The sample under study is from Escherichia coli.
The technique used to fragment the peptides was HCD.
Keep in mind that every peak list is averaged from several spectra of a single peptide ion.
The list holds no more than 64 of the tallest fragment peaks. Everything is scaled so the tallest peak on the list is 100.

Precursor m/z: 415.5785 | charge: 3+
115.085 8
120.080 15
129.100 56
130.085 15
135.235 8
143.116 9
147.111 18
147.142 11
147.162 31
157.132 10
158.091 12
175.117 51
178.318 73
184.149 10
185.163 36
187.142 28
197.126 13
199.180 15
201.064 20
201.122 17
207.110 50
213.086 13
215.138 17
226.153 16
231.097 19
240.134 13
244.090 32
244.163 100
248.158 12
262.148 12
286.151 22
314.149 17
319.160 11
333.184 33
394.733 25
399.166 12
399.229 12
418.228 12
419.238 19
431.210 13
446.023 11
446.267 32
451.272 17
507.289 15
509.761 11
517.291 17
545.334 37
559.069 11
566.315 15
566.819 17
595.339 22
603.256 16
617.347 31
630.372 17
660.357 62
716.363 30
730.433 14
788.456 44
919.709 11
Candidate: LTEIKDVLASR
Probability correct: 99%
Lower-ranked matches: -
PTMs: none; Matched intensity: 31%; Order not fixed by the main ion series: none
Fragment annotation: 158.091 = y1-NH3; 175.117 = y1; 187.142 = a2; 197.126 = b2-H2O; 215.138 = b2; 262.148 = y2; 333.184 = y3; 394.733 = y7^2; 446.267 = y4; 451.272 = y8^2; 545.334 = y5; 566.315 = y10^2; 566.819 = y10^2 M+1; 660.357 = y6; 788.456 = y7